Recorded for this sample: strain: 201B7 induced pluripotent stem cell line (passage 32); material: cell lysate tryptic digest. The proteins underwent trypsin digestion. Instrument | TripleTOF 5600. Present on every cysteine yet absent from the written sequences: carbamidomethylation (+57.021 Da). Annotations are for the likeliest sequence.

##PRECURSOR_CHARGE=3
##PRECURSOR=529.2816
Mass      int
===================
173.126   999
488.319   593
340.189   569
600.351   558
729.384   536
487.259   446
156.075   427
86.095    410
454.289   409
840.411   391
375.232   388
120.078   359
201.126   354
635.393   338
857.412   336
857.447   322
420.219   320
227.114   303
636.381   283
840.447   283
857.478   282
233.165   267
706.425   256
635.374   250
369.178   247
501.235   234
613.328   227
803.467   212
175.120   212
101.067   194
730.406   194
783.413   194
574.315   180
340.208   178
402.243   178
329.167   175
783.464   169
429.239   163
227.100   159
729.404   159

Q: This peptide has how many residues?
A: 15 residues long.

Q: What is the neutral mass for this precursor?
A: 1584.823 Da, calculated as (m/z − 1.00728) × 3.

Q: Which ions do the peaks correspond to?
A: 86.095: Imm-L/I; 175.120: y1; 369.178: b4; 375.232: y3; 402.243: y7++; 488.319: y4; 600.351: y11-H2O++; 635.393: y5; 706.425: y6; 803.467: y7

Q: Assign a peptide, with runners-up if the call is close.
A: VGPDVVTDPAFLVTR [very high, 99%]

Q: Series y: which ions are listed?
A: y1, y3, y4, y5, y6 and y7.